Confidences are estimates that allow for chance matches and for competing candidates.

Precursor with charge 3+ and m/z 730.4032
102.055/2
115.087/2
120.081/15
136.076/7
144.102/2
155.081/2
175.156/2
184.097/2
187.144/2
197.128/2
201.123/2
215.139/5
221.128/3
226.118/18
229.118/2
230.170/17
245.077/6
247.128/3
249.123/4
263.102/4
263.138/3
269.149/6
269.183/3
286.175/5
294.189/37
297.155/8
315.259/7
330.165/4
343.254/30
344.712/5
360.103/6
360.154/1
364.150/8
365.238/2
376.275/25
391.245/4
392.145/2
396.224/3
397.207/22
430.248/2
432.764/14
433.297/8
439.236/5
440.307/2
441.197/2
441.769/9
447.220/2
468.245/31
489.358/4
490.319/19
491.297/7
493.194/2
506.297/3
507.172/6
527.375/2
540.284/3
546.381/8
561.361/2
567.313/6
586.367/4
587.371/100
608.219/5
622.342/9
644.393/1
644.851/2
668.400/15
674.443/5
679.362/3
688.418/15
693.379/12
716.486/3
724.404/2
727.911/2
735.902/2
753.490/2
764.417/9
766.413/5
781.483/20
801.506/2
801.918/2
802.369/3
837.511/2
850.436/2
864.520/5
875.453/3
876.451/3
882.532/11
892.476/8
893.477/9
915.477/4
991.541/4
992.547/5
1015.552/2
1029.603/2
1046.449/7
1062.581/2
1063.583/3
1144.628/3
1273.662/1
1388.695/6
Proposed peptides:
  [+229.1629]-IPPMITFDEDLTPGGK[+229.1629]: 99%
Molecular formula: C94[13C]8H163N19[15N]2O29S
Precursor error: +1.0 ppm
Explained intensity: 58%
Bonds covered: 14 of 15
Protein match: Probable membrane transporter protein (DQK91_19330, A0A6P1ZB08)
Residues: 235-250
Protein's organism: Oceanidesulfovibrio marinus
Labelled peaks: y4 587.371, y4^2 294.189, b1 343.254, y1 376.275, b5 781.483, y3 490.319, tag ion 230.170, b4 668.400, Imm-F 120.081, y5 688.418, b6 882.532, int TFD 364.150, y2 433.297, a1 315.259, int FDED 507.172, b10 1388.695, int DE 245.077, int DED 360.103, int PPMI 439.236, int IT 215.139, y5^2 344.712, b6-H2O 864.520, int FD 263.102, int TF 249.123, int DLT 330.165, b8 1144.628, int TF-CO 221.128, y14^2 875.453, int PPMIT 540.284, b7 1029.603, int IT-H2O 197.128, int PG 155.081, int DL-CO 201.123, int FDE 392.145, y6 801.506, precursor-H2O^3 724.404, b2 440.307, a5 753.490, Imm-E 102.055, int TFDE 493.194, int DL 229.118, int IT-CO 187.144, b9 1273.662
Another precursor seems to contribute: [+229.1629]-IAIFYENNDYGIGLK[+229.1629] [z=3] - y2 489.358, b3 527.375, y3 546.381, b4 674.443, y5 716.486, b5 837.511

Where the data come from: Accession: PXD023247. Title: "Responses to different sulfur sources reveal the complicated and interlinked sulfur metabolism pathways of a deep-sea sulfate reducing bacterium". The sample was taken from Oceanidesulfovibrio marinus. Conditions of this sample: run type: fraction series; strain: CS1; material: cells. The protein sample was treated with trypsin for digestion. The peptide ions were fragmented by HCD; the mass spectrometer was Q Exactive Plus.